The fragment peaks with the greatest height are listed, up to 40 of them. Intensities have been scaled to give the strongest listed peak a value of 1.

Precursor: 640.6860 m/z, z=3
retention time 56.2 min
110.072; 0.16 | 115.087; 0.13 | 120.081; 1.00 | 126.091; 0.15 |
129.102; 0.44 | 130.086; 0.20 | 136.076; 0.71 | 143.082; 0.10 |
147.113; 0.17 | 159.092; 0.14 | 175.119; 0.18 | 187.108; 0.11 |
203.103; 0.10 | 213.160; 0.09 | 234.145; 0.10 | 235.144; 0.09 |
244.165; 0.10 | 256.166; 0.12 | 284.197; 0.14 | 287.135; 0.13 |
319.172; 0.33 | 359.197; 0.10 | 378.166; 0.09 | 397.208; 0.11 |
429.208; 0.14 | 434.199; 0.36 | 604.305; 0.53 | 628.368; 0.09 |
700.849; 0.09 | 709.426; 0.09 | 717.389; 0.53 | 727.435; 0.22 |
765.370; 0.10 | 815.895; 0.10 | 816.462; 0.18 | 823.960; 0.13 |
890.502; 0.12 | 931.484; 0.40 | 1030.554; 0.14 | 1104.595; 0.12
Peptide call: VKDLATVYVDVLK(+42.01)DSGR (90%)
Modified residues: acetylation on K13; Monoisotopic mass: 1919.0364 Da; Explained intensity: 55%; Cleavages seen: 10 of 16; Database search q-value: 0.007; Source protein: Apolipoprotein A-I (APOA1, P02647); Organism: Homo sapiens; Residues the ladder does not order: V1-T6, S15-G16
Fragment annotation:
  175.12 y1
  319.17 y3
  434.20 y4
  604.31 y5
  717.39 y6
  359.20 y6(2+)
  816.46 y7
  931.48 y8
  1030.55 y9
  628.37 b6
  727.44 b7
  890.50 b8
  1104.60 b10
  709.43 b7-H2O
  213.16 VL internal
  284.20 LK(+42.01) internal
  378.17 YVD internal
  126.09 Imm-K(ac)-NH3
  136.08 Imm-Y

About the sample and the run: Species in the dataset: Homo sapiens and Mycobacterium tuberculosis H37Rv. The sample: material: exhaled breath condensate; extract: total protein, trypsin digest. Peptides were produced with trypsin as the protease. The experiment used Q Exactive HF-X as its mass spectrometer.